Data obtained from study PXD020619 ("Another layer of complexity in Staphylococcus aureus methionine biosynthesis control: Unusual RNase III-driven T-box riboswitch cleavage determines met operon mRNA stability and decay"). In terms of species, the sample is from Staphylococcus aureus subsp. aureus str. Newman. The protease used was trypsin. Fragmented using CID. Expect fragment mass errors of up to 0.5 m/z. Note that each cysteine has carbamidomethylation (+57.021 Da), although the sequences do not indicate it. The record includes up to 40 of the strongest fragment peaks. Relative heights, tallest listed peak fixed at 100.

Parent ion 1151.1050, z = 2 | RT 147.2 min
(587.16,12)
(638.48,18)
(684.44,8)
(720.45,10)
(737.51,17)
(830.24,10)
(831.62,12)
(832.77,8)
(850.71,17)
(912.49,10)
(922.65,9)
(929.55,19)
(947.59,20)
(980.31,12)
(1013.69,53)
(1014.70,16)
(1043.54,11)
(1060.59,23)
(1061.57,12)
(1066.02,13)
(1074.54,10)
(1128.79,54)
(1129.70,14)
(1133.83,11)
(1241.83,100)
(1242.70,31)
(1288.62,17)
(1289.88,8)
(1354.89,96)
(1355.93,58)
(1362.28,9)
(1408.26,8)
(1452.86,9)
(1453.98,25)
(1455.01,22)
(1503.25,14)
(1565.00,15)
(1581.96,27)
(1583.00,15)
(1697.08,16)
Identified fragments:
y5	638.48
y6	737.51
y7	850.71
y8	1013.69
y9	1128.79
y10	1241.83
y11	1354.89
y12	1453.98
y13	1581.96
y14	1697.08
y15 2+	922.65
y16 2+	980.31
b7	720.45
b9	947.59
b10	1060.59
b12	1288.62
b9-H2O	929.55
b10-NH3	1043.54
y13-NH3 or b14	1565.00
y8 iso1	1014.70
b10 iso1	1061.57
y9 iso1	1129.70
y10 iso1	1242.70
y11 iso1	1355.93
y12 iso1	1455.01
y13 iso1	1583.00
Putative IDs: {"LGGDDFDQVIIDYLVAEFK(+8)K(+8)": "99%"}
Modifications: a heavy SILAC label on K19 and a heavy SILAC label on K20
Elemental formula: C94[13C]12H161N19[15N]4O33
Calculated monoisotopic mass: 2300.1911 Da
Taxon: Staphylococcus aureus
Neutral mass: 2300.195 Da